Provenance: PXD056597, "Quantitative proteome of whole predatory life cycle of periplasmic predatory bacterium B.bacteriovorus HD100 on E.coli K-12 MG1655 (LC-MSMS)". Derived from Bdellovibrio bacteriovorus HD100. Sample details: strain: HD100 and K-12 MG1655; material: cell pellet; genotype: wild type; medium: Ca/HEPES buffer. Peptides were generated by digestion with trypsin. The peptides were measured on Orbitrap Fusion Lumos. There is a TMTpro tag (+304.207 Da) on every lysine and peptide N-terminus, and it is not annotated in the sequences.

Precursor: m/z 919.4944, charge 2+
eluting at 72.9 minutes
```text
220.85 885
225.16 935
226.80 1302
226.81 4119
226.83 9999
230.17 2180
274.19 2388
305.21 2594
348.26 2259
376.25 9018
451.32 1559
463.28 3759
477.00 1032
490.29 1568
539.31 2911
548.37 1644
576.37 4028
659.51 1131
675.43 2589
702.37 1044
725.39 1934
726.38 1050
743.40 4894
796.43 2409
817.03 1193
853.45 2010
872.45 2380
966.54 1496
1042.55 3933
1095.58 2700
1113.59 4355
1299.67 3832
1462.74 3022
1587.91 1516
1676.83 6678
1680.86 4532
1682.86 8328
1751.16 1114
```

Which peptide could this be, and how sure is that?
AYWAGIEPTAAEVR, high, 99%

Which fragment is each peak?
{"274.19": "y2", "743.40": "y7", "872.45": "y8", "1042.55": "y10", "1113.59": "y11", "1299.67": "y12", "1462.74": "y13", "376.25": "b1", "539.31": "b2", "725.39": "b3", "796.43": "b4", "853.45": "b5", "966.54": "b6", "1095.58": "b7", "726.38": "y7-NH3", "348.26": "a1", "305.21": "intact tag"}

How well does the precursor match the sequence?
A theoretical m/z of 919.4920 puts the error at +2.6 ppm.

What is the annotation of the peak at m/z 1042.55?
The ion observed at m/z 1042.55 is y10. It represents the last 10 residues (GIEPTAAEVR), charge 1+.